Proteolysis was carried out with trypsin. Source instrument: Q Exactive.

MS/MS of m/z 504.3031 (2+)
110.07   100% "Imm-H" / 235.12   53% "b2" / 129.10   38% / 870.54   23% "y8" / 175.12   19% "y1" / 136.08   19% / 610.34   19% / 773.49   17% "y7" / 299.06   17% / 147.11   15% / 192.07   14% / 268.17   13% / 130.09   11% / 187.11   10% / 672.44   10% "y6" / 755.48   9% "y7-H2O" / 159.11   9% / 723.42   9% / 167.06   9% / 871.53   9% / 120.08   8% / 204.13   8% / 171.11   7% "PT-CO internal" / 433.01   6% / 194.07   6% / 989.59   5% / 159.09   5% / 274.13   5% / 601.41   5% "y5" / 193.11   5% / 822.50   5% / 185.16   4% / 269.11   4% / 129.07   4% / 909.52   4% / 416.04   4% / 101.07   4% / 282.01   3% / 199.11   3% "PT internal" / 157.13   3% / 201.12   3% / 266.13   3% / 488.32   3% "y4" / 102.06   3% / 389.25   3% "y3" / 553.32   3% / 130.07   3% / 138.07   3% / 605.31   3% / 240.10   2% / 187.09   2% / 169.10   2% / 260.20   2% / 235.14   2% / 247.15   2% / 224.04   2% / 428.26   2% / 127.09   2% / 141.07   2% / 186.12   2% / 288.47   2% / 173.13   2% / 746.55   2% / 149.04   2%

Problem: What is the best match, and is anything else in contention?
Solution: HPTALVLTR (very strong)

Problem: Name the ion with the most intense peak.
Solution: m/z 110.07 is Imm-H: the immonium ion of histidine.

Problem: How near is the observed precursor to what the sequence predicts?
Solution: m/z calculated: 504.3035. Resulting error: -0.7 ppm.

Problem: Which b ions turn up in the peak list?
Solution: b2.

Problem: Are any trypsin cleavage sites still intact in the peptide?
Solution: Zero missed sites.